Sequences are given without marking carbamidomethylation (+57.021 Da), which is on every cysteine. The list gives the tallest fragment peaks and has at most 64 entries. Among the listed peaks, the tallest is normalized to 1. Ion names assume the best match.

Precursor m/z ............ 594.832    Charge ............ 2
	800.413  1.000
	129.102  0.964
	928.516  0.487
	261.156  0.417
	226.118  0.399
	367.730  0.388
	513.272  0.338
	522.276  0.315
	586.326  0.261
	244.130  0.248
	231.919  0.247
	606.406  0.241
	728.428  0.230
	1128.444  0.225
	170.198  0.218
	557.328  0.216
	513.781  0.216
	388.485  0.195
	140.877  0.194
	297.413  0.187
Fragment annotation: y2 +NK (261.16); b5 (557.33); b7 +QD (800.41); b8 +K (928.52); y1-H2O (129.10); y2-NH3 (244.13); b9-NH3++ (513.27); precursor-NH3++ (586.33)
Match: GK[Trimethyl]ISEQDKNK
How sure: 25%
Also possible: another sequence or form [75%]
Measured neutral mass: 1187.649 Da

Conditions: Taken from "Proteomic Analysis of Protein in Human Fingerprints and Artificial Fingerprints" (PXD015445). Sample organism: Homo sapiens. Protease used: trypsin. MS instrument: Q Exactive | fragmentation: HCD.